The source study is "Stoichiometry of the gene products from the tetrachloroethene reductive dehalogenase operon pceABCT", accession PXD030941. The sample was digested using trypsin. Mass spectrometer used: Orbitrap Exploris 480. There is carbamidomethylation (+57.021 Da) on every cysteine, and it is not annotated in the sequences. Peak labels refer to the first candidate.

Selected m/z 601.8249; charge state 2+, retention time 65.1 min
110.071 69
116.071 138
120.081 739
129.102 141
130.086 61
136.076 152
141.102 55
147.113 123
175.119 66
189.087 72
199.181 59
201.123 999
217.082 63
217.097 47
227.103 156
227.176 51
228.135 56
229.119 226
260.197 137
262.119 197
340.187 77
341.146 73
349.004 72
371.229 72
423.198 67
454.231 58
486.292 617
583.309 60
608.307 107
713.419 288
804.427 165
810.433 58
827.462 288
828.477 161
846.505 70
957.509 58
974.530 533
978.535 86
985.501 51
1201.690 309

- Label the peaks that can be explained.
  120.081 is Imm-F, 129.102 is y1-H2O, 130.086 is y1-NH3, 147.113 is y1, 201.123 is a2, 227.103 is int(PE), 228.135 is int(NI), 229.119 is b2, 260.197 is y2, 262.119 is int(FN), 340.187 is int(PEI), 341.146 is int(NPE), 371.229 is y3-H2O, 454.231 is int(INPE), 486.292 is y4, 583.309 is y5-NH3, 713.419 is y6, 810.433 is y7-NH3, 827.462 is y7, 957.509 is y8-NH3, 974.530 is y8

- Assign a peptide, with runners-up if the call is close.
  DIFNINPEIK
Match confidence: near certain
Also possible: nothing close

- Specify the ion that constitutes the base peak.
  What appears at m/z 201.123 is a2, namely the first 2 residues (DI), charge 1+, minus CO.